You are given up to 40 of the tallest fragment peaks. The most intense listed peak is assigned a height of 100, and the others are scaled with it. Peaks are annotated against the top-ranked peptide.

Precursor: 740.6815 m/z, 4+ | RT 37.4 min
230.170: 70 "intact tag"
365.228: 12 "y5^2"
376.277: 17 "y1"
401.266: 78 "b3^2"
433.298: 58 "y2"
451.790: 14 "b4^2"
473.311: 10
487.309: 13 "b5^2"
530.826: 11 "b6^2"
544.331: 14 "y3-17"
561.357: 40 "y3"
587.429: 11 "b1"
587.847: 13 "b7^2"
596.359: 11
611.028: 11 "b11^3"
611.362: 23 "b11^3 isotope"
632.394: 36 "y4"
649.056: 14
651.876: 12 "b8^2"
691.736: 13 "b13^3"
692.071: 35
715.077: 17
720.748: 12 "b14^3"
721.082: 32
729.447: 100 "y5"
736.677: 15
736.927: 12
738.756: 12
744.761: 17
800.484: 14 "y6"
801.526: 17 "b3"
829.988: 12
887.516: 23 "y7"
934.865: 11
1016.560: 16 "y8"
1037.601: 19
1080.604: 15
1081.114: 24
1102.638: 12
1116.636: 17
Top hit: [+229.1629]-K[+229.1629]VDTASNQGNK[+229.1629]LESAPAQGK[+229.1629] (prob. 0.99)
Formula: C116[13C]16H223N31[15N]4O40
Error: +2.0 ppm
Share of listed intensity explained: 69%
Backbone bonds with an ion: 16 of 19
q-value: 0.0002
Precursor neutral mass: 2958.697 Da
Order taken from the database: V2-D3, G9-K11

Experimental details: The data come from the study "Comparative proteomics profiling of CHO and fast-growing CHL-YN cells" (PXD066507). Sample organism: Cricetulus griseus. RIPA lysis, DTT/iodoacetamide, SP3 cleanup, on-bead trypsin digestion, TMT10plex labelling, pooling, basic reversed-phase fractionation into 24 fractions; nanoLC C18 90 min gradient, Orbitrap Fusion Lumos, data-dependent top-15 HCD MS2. Sample details: tmt channels: CHO-K1-IgG cells, CHL-YN-IgG cells, lung tissue (triplicates); fraction: 12. Protease for the digest: trypsin. Peptides were fragmented with HCD and the spectra were recorded on Orbitrap Fusion Lumos.